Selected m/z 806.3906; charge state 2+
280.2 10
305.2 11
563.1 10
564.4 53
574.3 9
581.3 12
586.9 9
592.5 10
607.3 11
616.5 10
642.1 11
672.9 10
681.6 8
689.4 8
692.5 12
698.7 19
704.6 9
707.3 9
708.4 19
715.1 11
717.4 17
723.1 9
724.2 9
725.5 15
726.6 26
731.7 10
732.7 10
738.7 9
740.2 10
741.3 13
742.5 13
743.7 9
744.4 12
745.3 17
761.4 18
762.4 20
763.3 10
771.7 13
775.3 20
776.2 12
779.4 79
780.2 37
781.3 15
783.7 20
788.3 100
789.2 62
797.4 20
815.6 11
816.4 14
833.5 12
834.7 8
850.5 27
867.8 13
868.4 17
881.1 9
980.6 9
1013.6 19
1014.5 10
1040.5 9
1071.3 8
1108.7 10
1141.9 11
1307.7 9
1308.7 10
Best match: ENLNQYAPDYVKGT
Estimated probability: 70%
Peak identities: 305.2 = y3 | 581.3 = b5-H2O | 744.4 = b6-H2O | 745.3 = b6-NH3 | 761.4 = y7-H2O | 762.4 = b6 | 763.3 = b6 iso1 | 779.4 = y7 | 780.2 = y7 iso1 | 797.4 = precursor-H2O++ | 816.4 = b7-NH3 | 833.5 = b7 | 834.7 = b7 iso1 | 850.5 = y8 | 1013.6 = y9 | 1014.5 = y9 iso1 | 1307.7 = b11

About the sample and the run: Proteolysis: trypsin. MS/MS fragmentation: CID. The fragment scans are low resolution (about ±0.5 m/z).